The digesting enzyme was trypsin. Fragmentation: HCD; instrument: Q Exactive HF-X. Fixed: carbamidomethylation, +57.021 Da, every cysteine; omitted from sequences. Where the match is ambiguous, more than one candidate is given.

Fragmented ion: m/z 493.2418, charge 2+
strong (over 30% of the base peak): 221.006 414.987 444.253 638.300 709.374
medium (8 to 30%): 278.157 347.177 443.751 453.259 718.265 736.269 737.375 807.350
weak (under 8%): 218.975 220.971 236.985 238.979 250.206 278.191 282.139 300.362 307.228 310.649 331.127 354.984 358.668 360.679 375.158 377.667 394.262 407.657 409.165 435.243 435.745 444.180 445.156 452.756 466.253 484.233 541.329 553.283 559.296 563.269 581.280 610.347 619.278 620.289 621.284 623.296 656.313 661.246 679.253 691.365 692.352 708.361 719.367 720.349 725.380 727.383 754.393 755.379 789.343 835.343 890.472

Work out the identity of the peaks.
[(250.206, "y(2)"), (307.228, "y(3)"), (394.262, "y(4)"), (541.329, "y(5)"), (278.157, "b(2)"), (445.156, "b(3)"), (679.253, "b(5)"), (736.269, "b(6)"), (835.343, "b(7)"), (610.347, "y(6)-H3PO4"), (725.380, "y(7)-H3PO4"), (347.177, "b(3)-H3PO4"), (581.280, "b(5)-H3PO4"), (661.246, "b(5)-H2O"), (331.127, "b(5)-H2O 2+"), (638.300, "b(6)-H3PO4"), (718.265, "b(6)-H2O"), (737.375, "b(7)-H3PO4"), (409.165, "b(7)-H2O 2+"), (807.350, "a(7)"), (444.253, "precursor-H3PO4 2+"), (484.233, "precursor-H2O 2+")]

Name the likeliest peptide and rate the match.
R(+6.02)DS(+79.97)FSGVK(+4.03) - 0.99

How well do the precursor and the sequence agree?
The error is +1.6 ppm relative to the theoretical m/z of 493.2410.

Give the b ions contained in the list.
b2, b3, b5, b6 and b7.

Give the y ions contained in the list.
y2, y3, y4 and y5.